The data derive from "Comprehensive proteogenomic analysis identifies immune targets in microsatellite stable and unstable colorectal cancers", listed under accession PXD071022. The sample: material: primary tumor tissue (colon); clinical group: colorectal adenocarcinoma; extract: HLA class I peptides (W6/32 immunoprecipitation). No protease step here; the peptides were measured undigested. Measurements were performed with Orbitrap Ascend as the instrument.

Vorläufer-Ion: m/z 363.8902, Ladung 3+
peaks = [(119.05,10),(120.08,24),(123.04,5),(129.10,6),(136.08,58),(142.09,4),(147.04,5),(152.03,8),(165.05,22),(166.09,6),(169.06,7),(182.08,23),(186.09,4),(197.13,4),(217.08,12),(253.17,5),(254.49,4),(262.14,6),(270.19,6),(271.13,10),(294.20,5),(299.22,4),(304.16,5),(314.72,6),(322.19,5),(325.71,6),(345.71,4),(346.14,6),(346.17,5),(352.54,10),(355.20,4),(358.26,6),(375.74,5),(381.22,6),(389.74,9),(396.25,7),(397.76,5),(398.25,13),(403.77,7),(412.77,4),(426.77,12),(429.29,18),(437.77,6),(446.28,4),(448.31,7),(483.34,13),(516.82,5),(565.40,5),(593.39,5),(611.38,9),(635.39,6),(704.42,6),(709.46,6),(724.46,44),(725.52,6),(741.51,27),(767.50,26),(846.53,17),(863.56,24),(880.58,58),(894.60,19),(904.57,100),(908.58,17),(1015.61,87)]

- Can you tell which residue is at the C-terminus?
  Y, that is, tyrosine.

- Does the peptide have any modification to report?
  No modification to report.

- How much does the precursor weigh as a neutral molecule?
  First m/z − 1.00728, then × 3: 1088.649 Da.

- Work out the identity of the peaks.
  182.08 [y1 +Y] | 635.39 [y5] | 396.25 [y6^2+ +R] | 904.57 [y7 +I] | 516.82 [y8^2+ +Q] | 186.09 [b2 +GQ] | 724.46 [b6] | 398.25 [b7^2+ +A] | 908.58 [b8 +L] | 1015.61 [y8-NH3] | 169.06 [b2-NH3] | 389.74 [b7-NH3^2+] | 446.28 [b8-NH3^2+] | 880.58 [a8] | 270.19 [internal IR] | 136.08 [imm(Y)]

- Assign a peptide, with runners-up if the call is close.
  GQIRLRALY (99%)

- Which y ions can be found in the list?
  y1, y5, y6, y7 and y8.

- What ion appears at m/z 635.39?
  That's y5 at m/z 635.39, in other words the last 5 residues (LRALY), charge 1+.

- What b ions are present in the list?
  b2, b6, b7 and b8.